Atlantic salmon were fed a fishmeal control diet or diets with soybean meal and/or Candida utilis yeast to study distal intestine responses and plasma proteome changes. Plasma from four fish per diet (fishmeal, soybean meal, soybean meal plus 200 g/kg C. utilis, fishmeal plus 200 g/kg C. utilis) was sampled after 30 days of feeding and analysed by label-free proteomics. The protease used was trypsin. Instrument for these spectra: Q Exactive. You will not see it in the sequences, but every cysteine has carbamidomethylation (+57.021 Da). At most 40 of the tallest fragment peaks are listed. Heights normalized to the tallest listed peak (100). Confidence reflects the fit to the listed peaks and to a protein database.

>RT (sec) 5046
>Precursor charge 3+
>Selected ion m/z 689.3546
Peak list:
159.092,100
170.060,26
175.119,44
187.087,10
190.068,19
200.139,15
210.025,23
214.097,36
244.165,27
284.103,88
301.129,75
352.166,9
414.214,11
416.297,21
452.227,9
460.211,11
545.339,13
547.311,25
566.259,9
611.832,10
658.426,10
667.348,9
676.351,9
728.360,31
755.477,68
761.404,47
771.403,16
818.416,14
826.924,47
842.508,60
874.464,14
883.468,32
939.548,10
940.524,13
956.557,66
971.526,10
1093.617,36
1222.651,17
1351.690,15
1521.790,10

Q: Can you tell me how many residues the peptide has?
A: The peptide has 17 residues.

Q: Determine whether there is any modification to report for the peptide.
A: No, none.

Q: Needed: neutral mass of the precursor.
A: Applying (m/z − 1.00728) × 3 yields 2065.042 Da.

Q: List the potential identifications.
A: {"WNIMGLEEHNSPLELKR": "confident"}

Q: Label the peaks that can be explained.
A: 159.092 [Imm-W], 284.103 [b2-NH3], 301.129 [b2], 755.477 [y6], 956.557 [y8], 842.508 [y7], 761.404 [y13 2+], 826.924 [y14 2+], 175.119 [y1], 1093.617 [y9], 883.468 [y15 2+], 547.311 [y9 2+], 416.297 [y3], 1222.651 [y10], 200.139 [y3-NH3 2+], 1351.690 [y11], 818.416 [y14-NH3 2+], 874.464 [y15-H2O 2+], 545.339 [y4], 414.214 [b3], 611.832 [y10 2+], 1521.790 [y13], 658.426 [y5], 667.348 [y11-H2O 2+], 676.351 [y11 2+]

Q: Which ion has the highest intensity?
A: The m/z 159.092 peak is Imm-W, meaning the immonium ion of tryptophan.

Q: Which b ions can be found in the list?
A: b2 and b3.